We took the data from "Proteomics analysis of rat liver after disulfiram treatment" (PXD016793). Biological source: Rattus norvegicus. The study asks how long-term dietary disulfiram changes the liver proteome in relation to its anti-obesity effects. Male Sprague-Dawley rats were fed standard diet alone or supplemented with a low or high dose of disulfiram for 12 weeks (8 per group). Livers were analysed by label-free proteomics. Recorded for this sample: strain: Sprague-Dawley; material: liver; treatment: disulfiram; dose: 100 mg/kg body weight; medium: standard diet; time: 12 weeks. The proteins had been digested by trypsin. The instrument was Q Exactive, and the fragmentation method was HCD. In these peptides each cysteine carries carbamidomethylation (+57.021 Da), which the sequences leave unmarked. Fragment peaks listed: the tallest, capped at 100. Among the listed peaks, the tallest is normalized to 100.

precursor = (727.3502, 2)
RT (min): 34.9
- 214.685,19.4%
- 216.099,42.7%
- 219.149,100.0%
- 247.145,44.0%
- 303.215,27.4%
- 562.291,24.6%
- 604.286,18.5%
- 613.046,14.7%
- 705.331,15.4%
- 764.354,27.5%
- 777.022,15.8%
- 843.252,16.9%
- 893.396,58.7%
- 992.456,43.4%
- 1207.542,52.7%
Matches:
1. FVSQVESDSGDRK [high]
Mods: none; Elemental formula: C60H96N18O24; Explained intensity: 84%; From protein: Hexokinase-4 (Gck, P17712); Observed mass: 1452.686 Da; Stretches of unproven order: F1-V2, S3-Q4, S7-D8, S9-D11, R12-K13
Fragment annotation:
219.149,a2
893.396,y8
1207.542,y11
247.145,b2
992.456,y9
216.099,internal SQ
764.354,y7
303.215,y2
562.291,y5
604.286,y11++